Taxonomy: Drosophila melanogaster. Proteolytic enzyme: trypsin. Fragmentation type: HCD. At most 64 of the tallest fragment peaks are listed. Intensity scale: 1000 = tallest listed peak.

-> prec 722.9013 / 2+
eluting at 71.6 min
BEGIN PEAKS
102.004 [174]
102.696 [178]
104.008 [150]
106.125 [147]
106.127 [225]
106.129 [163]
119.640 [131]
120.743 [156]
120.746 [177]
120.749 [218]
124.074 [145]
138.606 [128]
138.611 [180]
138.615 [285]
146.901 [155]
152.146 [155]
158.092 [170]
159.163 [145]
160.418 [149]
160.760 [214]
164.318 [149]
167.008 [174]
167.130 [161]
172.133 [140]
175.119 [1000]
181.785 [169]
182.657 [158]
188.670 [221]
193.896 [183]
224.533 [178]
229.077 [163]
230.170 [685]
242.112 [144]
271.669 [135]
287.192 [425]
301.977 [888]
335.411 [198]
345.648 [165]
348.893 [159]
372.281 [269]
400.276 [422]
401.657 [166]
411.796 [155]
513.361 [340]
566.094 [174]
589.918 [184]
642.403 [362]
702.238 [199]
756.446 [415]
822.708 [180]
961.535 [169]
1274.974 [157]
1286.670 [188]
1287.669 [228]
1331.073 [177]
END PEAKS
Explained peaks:
* 158.09 = y1-17
* 175.12 = y1
* 230.17 = whole tag
* 287.19 = b1
* 372.28 = a2
* 400.28 = b2
* 513.36 = b3
* 642.40 = b4
* 756.45 = b5
Leading candidate: [TMT6plex]-GLLENANSLER (almost certain)
PTMs: a TMT 6/10/11-plex tag on the N-terminus; Share of listed intensity explained: 32%; Neutral mass: 1443.788 Da; Residues the ladder does not order: A6-E10